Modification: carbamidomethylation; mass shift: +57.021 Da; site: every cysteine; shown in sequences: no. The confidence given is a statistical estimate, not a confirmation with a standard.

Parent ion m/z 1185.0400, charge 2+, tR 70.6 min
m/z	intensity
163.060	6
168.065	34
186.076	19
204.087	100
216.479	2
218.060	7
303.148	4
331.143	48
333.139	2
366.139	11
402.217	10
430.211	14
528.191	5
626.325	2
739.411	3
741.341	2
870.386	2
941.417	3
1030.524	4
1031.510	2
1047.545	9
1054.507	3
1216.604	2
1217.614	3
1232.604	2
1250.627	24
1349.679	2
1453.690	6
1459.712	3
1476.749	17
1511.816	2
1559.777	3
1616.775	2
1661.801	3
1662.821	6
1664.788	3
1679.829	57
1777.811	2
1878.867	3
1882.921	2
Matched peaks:
* 1047.545 = y9+
* 218.060 = b2+ +CG
* 331.143 = b3+ +L
* 430.211 = b4+ +V
* 626.325 = b6+ +PV
* 739.411 = b7+ +L
* 1216.604 = b11+
* 1030.524 = y9-NH3+
* 303.148 = a3+
* 402.217 = a4+
* 168.065 = ox HexNAc-2H2O
* 186.076 = ox HexNAc-H2O
* 204.087 = ox HexNAc
* 366.139 = ox HexHexNAc
* 528.191 = ox Hex2HexNAc
* 1476.749 = Y0+
* 1679.829 = Y1+
* 1882.921 = Y2+
* 1217.614 = b11+ 13C
Sequence: CGLVPVLAENYN[Glycan:HexNAc2Hex3]K [90%]
Modified residues: an N-glycan of composition HexNAc2Hex3 on N12; Chemical formula: C99H161N19O45S; Calculated monoisotopic mass: 2368.0615 Da; Precursor mass error: +1.7 ppm; Intensity explained: 80%; Cleavages seen: 6 of 12; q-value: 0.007; From protein: Serotransferrin (TF, P02787); Observed mass: 2368.065 Da; Stretches of unproven order: C1-G2, P5-V6, A8-Y11, N12-K13

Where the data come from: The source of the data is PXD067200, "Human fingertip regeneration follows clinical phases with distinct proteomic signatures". The biological source of the sample is Homo sapiens. Wound fluid proteins separated by gel; gel regions excised, reduced, alkylated, in-gel trypsin digested; retention time peptide standards spiked; nano-LC with trap column, 90 min gradient; Q Exactive HF data-dependent acquisition, label-free. The peptides result from digestion with trypsin. The mass spectrometer used for acquisition was Q Exactive HF.